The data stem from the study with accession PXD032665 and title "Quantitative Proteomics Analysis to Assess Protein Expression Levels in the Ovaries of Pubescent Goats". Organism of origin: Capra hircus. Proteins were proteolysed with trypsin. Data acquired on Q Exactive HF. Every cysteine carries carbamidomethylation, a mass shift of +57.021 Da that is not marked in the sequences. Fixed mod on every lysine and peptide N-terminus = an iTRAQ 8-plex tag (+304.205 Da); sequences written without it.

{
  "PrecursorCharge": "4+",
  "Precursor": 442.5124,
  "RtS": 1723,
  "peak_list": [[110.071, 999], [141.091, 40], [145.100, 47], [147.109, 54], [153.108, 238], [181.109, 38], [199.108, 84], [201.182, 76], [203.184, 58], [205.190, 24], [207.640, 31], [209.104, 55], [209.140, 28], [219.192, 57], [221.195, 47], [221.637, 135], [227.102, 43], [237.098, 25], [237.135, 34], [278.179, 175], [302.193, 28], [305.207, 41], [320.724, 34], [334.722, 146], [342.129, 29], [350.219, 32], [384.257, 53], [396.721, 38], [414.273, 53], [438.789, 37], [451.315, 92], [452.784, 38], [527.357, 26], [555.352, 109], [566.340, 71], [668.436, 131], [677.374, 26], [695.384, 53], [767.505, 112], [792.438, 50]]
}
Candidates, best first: {"HLLVHAPEDK": "99%"}
Mods: only the fixed ones
Molecular formula: C66[13C]14H131N21[15N]2O21
Calculated mass: 1766.0300 Da
Mass error: -5.4 ppm
Intensity explained: 77%
Source protein: ATP-citrate synthase (ACLY, A0A8C2R286)
Position in protein: 168-177
Organism: Capra hircus
Precursor neutral mass: 1766.020 Da
Order taken from the database: none
Fragment ions: 451.315 = y1 +K; 566.340 = y2 +D; 695.384 = y3 +E; 792.438 = y4 +P; 396.721 = y4++; 221.637 = b1++ +H; 555.352 = b2 +L; 278.179 = b2++; 668.436 = b3 +L; 334.722 = b3++; 767.505 = b4 +V; 384.257 = b4++; 452.784 = b5++ +H; 302.193 = b5+++; 677.374 = y3-H2O; 414.273 = a1; 527.357 = a2; 181.109 = HA-CO internal; 199.108 = PE-CO internal; 209.104 = HA internal; 209.140 = VH-CO internal; 227.102 = PE internal; 237.135 = VH internal; 342.129 = PED internal; 350.219 = LVH internal; 110.071 = imm. H